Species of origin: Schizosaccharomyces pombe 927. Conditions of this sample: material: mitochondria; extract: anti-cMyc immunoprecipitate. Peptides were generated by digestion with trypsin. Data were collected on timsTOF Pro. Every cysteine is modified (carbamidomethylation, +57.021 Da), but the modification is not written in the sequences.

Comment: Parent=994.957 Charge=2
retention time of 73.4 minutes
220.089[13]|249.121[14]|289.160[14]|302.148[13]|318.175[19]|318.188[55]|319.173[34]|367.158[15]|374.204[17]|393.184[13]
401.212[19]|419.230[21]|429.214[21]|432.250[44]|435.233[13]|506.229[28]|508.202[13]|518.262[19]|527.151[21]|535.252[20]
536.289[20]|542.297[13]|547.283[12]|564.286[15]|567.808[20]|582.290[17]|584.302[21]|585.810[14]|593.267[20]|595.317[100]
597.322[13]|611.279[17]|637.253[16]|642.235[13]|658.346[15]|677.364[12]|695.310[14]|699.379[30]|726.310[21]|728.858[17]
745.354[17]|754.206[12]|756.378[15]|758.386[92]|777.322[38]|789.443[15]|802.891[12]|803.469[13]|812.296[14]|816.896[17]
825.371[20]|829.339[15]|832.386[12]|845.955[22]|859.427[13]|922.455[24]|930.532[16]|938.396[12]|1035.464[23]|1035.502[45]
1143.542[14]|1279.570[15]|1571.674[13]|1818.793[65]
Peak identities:
mz,ion
595.32,y5
758.39,y6
1818.79,y14
1035.50,y8
432.25,y4
777.32,y12-NH3 2+
319.17,y3
419.23,b4
825.37,b7
318.18,b3
401.21,b4-H2O
582.29,b5
1279.57,y10
564.29,b5-H2O
695.31,y11-H2O 2+
249.12,int. FT
302.15,y3-NH3
508.20,int. TYQD
Assignment: VAFTYQDENYYYISGR (confident, 99%)
Calculated mass: 1987.8952 Da | Explained intensity: 43% | Bonds covered: 11 of 15 | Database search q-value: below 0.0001 | Protein: Uncharacterized protein C18G6.12c (SPAC18G6.12c, Q10111) | Taxon: Schizosaccharomyces pombe | Order not fixed by the main ion series: V1-A2, N9-Y10, S14-R16